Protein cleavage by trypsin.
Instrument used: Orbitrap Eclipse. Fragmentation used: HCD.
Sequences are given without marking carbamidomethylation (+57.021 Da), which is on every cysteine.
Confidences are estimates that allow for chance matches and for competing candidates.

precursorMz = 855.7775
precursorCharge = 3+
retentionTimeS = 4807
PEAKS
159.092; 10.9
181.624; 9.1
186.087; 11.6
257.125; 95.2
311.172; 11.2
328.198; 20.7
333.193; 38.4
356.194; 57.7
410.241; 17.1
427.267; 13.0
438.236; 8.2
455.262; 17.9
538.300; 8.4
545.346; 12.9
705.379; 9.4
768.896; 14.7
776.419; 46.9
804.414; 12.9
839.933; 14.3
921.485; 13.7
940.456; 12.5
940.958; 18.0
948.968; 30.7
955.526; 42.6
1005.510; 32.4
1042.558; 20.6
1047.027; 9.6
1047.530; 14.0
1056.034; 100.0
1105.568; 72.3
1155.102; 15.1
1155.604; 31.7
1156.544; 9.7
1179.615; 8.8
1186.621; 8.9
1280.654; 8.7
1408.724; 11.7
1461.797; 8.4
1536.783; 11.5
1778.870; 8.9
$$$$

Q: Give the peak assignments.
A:
1056.034: y20 2+
257.125: b3
1105.568: y21 2+
356.194: b4
955.526: y8
333.193: y2
1005.510: y19 2+
1155.604: y22 2+ iso1
948.968: y18 2+
328.198: a4
1042.558: y9
940.958: y18-NH3 2+ iso1
455.262: b5
1155.102: y22 2+
768.896: y15 2+
839.933: y17 2+
1047.530: y20-H2O 2+ iso1
427.267: a5
545.346: y4
804.414: y16 2+
940.456: y18-NH3 2+
1408.724: y13
186.087: GQ internal
1536.783: y15
159.092: imm. W
1047.027: y20-H2O 2+
1179.615: y10
538.300: b6-H2O
438.236: b5-NH3

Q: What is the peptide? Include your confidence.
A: AGQVVTIW(+31.99)AAGAGATHSPPTDLVWK, 0.90

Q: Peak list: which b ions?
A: b3, b4 and b5.

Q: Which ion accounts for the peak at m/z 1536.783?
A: The peak at m/z 1536.783 belongs to y15, i.e. the last 15 residues (GAGATHSPPTDLVWK), charge 1+.

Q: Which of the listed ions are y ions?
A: y2, y4, y8, y9, y10, y13, y15, y16, y17, y18, y19, y20, y21 and y22.